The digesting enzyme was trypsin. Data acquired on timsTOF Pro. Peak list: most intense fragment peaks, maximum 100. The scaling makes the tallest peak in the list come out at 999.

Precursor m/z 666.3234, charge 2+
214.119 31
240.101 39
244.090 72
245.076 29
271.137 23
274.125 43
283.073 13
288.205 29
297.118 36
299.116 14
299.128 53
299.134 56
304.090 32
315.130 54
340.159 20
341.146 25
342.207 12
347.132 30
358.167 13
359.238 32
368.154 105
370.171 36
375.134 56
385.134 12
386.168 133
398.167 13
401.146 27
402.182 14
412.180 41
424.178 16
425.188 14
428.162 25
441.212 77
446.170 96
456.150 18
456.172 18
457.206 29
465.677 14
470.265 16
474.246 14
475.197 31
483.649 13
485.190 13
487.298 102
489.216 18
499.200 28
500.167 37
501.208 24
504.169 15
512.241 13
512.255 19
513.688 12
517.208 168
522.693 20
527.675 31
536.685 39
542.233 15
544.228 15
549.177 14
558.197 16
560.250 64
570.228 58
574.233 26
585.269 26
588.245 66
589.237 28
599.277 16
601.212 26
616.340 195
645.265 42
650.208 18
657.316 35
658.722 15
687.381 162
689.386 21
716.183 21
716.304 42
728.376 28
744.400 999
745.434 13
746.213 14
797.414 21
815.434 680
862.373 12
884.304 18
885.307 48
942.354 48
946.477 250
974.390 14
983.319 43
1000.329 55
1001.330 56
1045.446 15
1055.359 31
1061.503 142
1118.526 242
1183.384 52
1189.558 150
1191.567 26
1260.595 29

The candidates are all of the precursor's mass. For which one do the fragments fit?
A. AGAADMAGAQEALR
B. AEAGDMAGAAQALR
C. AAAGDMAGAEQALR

The answer is C.

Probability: 99%
Annotation: 744.400 = y7+ | 815.434 = y8+ | 946.477 = y9+ | 1118.526 = y11+ | 616.340 = y5+ | 517.208 = b6+ | 687.381 = y6+ | 1189.558 = y12+ | 1061.503 = y10+ | 386.168 = b5+ | 368.154 = b5-H2O+ | 487.298 = y4+ | 588.245 = b7+ | 560.250 = a7+ | 570.228 = b7-H2O+ | 375.134 = internal AGDM | 315.130 = internal AAGD | 645.265 = b8+ | 716.304 = b9+ | 657.316 = precursor-H2O++ | 359.238 = y3+ | 214.119 = b3+ | 1260.595 = y13+ | 288.205 = y2+ | 499.200 = b6-H2O+ | 271.137 = b4+ | 489.216 = a6+